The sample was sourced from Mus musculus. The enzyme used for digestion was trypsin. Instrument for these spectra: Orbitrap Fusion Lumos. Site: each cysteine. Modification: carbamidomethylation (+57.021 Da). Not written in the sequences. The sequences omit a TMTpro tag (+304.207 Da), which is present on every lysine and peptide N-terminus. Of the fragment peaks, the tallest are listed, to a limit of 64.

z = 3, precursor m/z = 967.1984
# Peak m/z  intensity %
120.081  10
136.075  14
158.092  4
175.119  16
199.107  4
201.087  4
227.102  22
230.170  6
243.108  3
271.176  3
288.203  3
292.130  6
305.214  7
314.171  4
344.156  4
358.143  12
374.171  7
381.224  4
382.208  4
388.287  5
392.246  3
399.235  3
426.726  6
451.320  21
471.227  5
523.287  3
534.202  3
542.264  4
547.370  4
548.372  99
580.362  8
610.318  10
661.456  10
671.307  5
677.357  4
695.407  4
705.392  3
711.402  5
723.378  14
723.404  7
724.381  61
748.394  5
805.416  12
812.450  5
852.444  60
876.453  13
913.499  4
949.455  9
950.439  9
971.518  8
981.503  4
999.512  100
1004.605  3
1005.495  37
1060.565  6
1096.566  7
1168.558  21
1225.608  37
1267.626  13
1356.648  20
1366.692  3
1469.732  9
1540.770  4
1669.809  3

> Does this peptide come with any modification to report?
None.

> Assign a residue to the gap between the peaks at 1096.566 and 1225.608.
Taking the difference yields 129.042, in agreement with glutamate (E), residue mass 129.043.

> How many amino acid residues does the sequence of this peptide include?
Length: 20 residues.

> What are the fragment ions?
451.320 = y1 +K, 548.372 = y2 +P, 661.456 = y3 +I, 1004.605 = y6 +TNQ, 392.246 = b1 +S, 523.287 = b2 +M, 610.318 = b3 +S, 723.404 = b4 +I, 852.444 = b5 +E, 999.512 = b6 +F, 1096.566 = b7 +P, 1225.608 = b8 +E, 1356.648 = b9 +M, 1469.732 = b10 +L, 1540.770 = b11 +A, 1669.809 = b12 +E, 705.392 = b4-H2O, 981.503 = b6-H2O, 695.407 = a4, 971.518 = a6, 199.107 = internal PE-CO, 201.087 = internal AE, 227.102 = internal PE, 243.108 = internal NQ, 314.171 = internal LAE, 344.156 = internal TNQ, 358.143 = internal PEM, 374.171 = internal EFP, 471.227 = internal PEML, 542.264 = internal PEMLA, 671.307 = internal PEMLAE, 120.081 = immonium F, 305.214 = intact tag

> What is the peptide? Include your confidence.
  SMSIEFPEMLAEIITNQIPK [near certain]

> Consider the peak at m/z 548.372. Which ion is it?
The peak at m/z 548.372 is assigned to y2, which represents the last 2 residues (PK), charge 1+.

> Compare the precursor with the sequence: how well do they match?
Calculated m/z 967.1983 implies an error of +0.1 ppm.

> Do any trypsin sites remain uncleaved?
Missed sites: 0.